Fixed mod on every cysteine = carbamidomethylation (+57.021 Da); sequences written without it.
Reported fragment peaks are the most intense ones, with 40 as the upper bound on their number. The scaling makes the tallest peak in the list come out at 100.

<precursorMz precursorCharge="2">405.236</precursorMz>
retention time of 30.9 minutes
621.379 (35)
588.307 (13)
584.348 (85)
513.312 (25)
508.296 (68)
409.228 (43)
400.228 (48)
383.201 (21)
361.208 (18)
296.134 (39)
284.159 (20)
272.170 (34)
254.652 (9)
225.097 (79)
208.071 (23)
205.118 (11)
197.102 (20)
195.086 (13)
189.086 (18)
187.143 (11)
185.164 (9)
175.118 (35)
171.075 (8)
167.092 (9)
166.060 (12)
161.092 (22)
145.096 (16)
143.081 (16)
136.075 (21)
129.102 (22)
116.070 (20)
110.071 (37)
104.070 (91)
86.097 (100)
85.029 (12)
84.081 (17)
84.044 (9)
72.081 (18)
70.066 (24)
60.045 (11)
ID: STIVHPR
Assignment confidence: secure
Formula: C35H60N12O10
Explained intensity: 42%
Order not shown by the fragments: S1-T2
Peaks accounted for: 175.118: y1, 272.170: y2, 409.228: y3, 508.296: y4, 254.652: y4^2, 621.379: y5, 189.086: b2, 171.075: b2-H2O, 284.159: b3-H2O, 60.045: a1, 161.092: a2, 70.066: imm(P), 72.081: imm(V), 86.097: imm(L/I), 110.071: imm(H)

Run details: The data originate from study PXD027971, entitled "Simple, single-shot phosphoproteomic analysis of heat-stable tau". The study covers Macaca mulatta and Rattus norvegicus. Sample details: material: dorsolateral prefrontal cortex; time: 7 years of age; age group: young; extract: heat-stable fraction, total lysate (unenriched). The enzyme used for digestion was trypsin. What were the spectra measured on? Q Exactive.